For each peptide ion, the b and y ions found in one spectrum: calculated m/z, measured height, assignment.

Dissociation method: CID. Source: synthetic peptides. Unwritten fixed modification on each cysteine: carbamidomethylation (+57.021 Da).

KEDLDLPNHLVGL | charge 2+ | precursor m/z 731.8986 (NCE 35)
258.145 1 b2+
288.192 1 y3+
373.172 3 b3+
401.276 1 y4+
463.235 1 b8++
486.256 3 b4+
531.764 21 b9++
538.335 4 y5+
588.306 54 b10++
601.283 20 b5+
637.841 100 b11++
652.378 3 y6+
666.351 15 b12++
714.367 35 b6+
749.430 26 y7+
862.515 18 y8+
925.463 5 b8+
977.541 5 y9+
1062.521 9 b9+
1090.625 4 y10+
1175.605 9 b10+
1205.652 3 y11+
1334.695 4 y12+

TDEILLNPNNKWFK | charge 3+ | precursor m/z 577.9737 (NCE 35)
217.082 11 b2+
346.124 10 b3+
459.209 9 b4+
467.251 8 y7++
524.272 9 y8++
637.356 41 y10++
685.377 3 b6+
693.898 44 y11++
719.870 1 b12++
758.420 100 y12++
815.933 11 y13++
933.494 4 y7+

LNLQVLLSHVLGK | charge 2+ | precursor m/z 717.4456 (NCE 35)
204.134 3 y2+
228.134 15 b2+
317.218 16 y3+
341.218 15 b3+
416.287 9 y4+
469.277 8 b4+
483.311 1 y9++
509.806 2 b9++
547.340 5 y10++
553.346 27 y5+
559.340 1 b10++
568.345 17 b5+
603.882 59 y11++
640.378 70 y6+
644.393 3 b12++
660.904 21 y12++
681.429 15 b6+
753.462 58 y7+
794.513 9 b7+
866.546 100 y8+
881.545 3 b8+
965.614 64 y9+
1018.604 7 b9+
1093.673 30 y10+
1117.673 26 b10+
1206.757 11 y11+
1230.757 35 b11+
1287.778 7 b12+

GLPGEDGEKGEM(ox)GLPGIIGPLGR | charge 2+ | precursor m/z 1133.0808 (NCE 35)
442.277 4 y4+
499.299 17 y5+
569.257 6 b6+
612.383 13 y6+
725.467 2 y7+
755.321 4 b8+
755.924 6 y15++
782.488 4 y8+
820.445 4 y16++
827.393 4 b17++
848.956 64 y17++
879.541 70 y9+
883.416 6 b9+
906.470 19 y18++
912.446 2 b19++
940.437 4 b10+
970.991 6 y19++
992.625 6 y10+
999.502 4 y20++
1017.514 11 b21++
1046.025 2 b22++
1048.028 100 y21++
1049.647 34 y11+
1069.480 23 b11+
1104.570 15 y22++
1196.682 6 y12+
1216.515 11 b12+
1273.536 4 b13+
1382.746 15 y14+
1386.621 19 b14+
1510.841 4 y15+
1653.779 6 b17+
1696.905 9 y17+
1766.863 8 b18+

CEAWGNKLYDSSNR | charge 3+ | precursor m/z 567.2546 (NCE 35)
175.119 1 y1+
289.162 2 y2+
290.081 17 b2+
361.118 23 b3+
371.162 3 y6++
376.194 4 y3+
423.682 2 b7++
427.704 3 y7++
463.226 25 y4+
480.224 11 b8++
491.751 6 y8++
547.197 14 b4+
548.773 6 y9++
561.755 5 b9++
577.283 20 y10++
578.253 32 y5+
604.218 2 b5+
619.269 10 b10++
662.785 8 b11++
670.323 57 y11++
706.301 100 b12++
718.261 3 b6+
741.316 35 y6+
763.322 2 b13++
770.363 3 y13++
846.356 5 b7+
854.400 6 y7+
959.440 4 b8+

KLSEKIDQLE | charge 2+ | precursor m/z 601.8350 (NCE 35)
242.186 14 b2+
261.145 18 y2+
293.682 2 b5++
329.218 6 b3+
373.208 2 y6++
389.203 10 y3+
407.737 13 b7++
437.729 1 y7++
458.261 17 b4+
471.766 12 b8++
504.230 9 y4+
528.308 100 b9++
537.787 17 y9++
586.356 21 b5+
617.314 3 y5+
699.440 31 b6+
745.409 16 y6+
814.467 68 b7+
874.452 9 y7+
942.525 34 b8+
961.484 74 y8+
1055.609 10 b9+
1074.568 53 y9+

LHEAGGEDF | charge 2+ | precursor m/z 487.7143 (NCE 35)
166.086 30 y1+
251.150 5 b2+
281.113 39 y2+
347.661 3 b7++
380.193 5 b3+
405.175 38 b8++
410.156 2 y3+
451.230 12 b4+
467.177 2 y4+
508.251 7 b5+
524.199 6 y5+
565.273 8 b6+
595.236 3 y6+
694.315 65 b7+
724.278 3 y7+
809.342 100 b8+

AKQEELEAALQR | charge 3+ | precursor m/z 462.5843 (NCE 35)
175.119 5 y1+
200.139 5 b2+
208.634 5 y3++
244.153 11 y4++
279.672 28 y5++
303.178 43 y2+
328.198 2 b3+
344.193 10 y6++
350.187 14 b6++
400.735 13 y7++
414.709 63 b7++
416.262 100 y3+
450.227 85 b8++
485.746 89 b9++
487.299 71 y4+
529.777 2 y9++
542.288 33 b10++
558.336 62 y5+
586.283 11 b5+
593.807 6 y10++
606.317 9 b11++
657.854 2 y11++
687.378 13 y6+
699.367 16 b6+
828.410 20 b7+
899.447 8 b8+
970.484 6 b9+

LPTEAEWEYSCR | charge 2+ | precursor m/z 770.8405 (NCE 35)
312.192 3 b3+
335.150 3 y2+
422.182 15 y3+
441.234 6 b4+
512.271 5 b5+
585.245 32 y4+
641.314 11 b6+
665.772 4 y10++
714.288 100 y5+
827.393 5 b7+
900.367 56 y6+
956.436 9 b8+
1029.409 39 y7+
1100.447 32 y8+
1119.499 4 b9+
1229.489 13 y9+
1330.537 19 y10+
1427.590 2 y11+